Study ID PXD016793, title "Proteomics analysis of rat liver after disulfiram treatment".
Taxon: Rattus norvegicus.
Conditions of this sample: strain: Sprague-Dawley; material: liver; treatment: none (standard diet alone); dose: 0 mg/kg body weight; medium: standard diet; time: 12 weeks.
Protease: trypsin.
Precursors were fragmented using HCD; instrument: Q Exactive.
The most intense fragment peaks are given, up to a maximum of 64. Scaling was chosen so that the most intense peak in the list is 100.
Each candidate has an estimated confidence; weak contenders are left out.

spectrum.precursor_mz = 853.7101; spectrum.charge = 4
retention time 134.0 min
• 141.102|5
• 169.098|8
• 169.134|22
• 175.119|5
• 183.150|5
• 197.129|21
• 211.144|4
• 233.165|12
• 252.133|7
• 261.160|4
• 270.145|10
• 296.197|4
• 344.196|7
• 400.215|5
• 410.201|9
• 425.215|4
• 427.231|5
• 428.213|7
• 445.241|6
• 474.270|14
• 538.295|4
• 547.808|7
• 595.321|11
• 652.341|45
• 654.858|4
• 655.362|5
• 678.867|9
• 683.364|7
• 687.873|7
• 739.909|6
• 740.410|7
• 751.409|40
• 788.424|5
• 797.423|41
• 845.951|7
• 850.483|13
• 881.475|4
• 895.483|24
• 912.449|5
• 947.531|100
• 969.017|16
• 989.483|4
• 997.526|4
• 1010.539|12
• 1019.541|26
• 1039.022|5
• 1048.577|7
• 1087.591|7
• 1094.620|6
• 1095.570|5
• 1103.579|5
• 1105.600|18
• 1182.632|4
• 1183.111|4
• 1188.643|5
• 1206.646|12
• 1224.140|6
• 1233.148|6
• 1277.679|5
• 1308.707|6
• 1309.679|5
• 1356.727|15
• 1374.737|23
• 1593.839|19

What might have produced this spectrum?
KRPIHLSFDVDGLDPVFTPATGTPVVGGLSYR (confidence 99%)

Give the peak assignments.
947.531 -> y9; 652.341 -> y6; 797.423 -> b14(2+); 751.409 -> y7; 1019.541 -> b18(2+); 895.483 -> b16(2+); 1374.737 -> y14; 169.134 -> int(PV-CO); 197.129 -> int(PV); 1593.839 -> b14; 1105.600 -> y11; 969.017 -> b17(2+); 1356.727 -> y14-H2O; 474.270 -> y9(2+); 850.483 -> y8; 1010.539 -> b18-H2O(2+); 1206.646 -> y12; 595.321 -> y5; 270.145 -> int(TPA); 678.867 -> y14-H2O(2+); 169.098 -> int(PA); 845.951 -> b15(2+); 1048.577 -> y10; 740.410 -> b13(2+) 13C; 687.873 -> y14(2+); 683.364 -> b12(2+); 428.213 -> int(PATGT); 252.133 -> int(TPA-H2O); 344.196 -> int(PVF); 547.808 -> b9(2+); 1087.591 -> y11-H2O; 739.909 -> b13(2+); 1308.707 -> b11; 1233.148 -> b23(2+); 1094.620 -> b9; 445.241 -> int(PVFT); 1224.140 -> b23-H2O(2+); 1277.679 -> y13; 1188.643 -> y12-H2O; 655.362 -> b11(2+) 13C; 175.119 -> y1; 141.102 -> int(PA-CO); 788.424 -> b14-H2O(2+); 183.150 -> int(PI-CO); 1103.579 -> b20(2+); 425.215 -> y3; 654.858 -> b11(2+); 296.197 -> int(PVV); 211.144 -> int(PI); 538.295 -> y4

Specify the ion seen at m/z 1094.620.
At m/z 1094.620: b9, corresponding to the first 9 residues (KRPIHLSFD), charge 1+.

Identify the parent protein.
Arginase-1 (Arg1, P07824), residues 224 to 255.